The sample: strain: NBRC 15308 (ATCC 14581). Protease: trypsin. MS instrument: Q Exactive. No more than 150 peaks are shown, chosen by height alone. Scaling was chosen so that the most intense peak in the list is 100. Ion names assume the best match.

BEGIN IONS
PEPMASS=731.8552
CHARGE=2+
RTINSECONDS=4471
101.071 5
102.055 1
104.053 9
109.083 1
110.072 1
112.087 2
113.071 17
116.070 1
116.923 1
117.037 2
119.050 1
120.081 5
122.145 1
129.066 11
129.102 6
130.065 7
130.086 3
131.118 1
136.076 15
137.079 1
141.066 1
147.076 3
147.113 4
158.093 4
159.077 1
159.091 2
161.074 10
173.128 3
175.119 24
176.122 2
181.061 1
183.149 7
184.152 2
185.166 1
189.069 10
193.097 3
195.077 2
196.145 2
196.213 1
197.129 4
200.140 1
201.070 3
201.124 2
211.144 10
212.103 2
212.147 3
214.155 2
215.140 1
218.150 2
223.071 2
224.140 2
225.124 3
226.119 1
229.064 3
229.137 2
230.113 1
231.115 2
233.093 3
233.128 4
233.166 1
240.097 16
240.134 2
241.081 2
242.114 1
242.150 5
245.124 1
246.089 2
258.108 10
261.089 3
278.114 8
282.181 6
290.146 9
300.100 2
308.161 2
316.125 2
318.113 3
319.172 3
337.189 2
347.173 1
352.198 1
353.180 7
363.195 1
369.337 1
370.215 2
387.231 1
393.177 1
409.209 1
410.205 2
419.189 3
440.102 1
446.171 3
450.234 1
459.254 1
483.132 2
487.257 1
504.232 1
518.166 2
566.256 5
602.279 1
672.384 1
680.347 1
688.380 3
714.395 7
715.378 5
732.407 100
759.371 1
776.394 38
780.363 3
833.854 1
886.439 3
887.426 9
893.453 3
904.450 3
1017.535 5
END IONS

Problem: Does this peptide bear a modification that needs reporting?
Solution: No modification to report.

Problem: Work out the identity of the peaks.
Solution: 101.071 -> imm. Q, 102.055 -> imm. E, 104.053 -> imm. M, 112.087 -> imm. R-NH3, 120.081 -> imm. F, 158.093 -> y1-NH3, 161.074 -> a2, 175.119 -> y1, 176.122 -> y1 iso1, 189.069 -> b2, 290.146 -> y2, 300.100 -> b3-H2O, 318.113 -> b3, 419.189 -> y3, 446.171 -> b4, 487.257 -> internal-PLFE, 566.256 -> y4, 602.279 -> internal-PLFED, 759.371 -> y6-NH3, 776.394 -> y6, 886.439 -> y7-H2O, 887.426 -> y7-NH3, 904.450 -> y7, 1017.535 -> y8

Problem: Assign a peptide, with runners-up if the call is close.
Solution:
1. GMEQIQPLFEDR - secure

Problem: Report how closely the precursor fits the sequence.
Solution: Theory gives m/z 731.8534; the error is then +2.5 ppm.

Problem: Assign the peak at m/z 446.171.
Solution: mz=446.171; ion=b4; description=the first 4 residues (GMEQ), charge 1+

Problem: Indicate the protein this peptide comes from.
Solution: Small ribosomal subunit biogenesis GTPase RsgA (rsgA, A0A0B6AKQ7), residues 149 to 160.

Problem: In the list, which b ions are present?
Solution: b2, b3 and b4.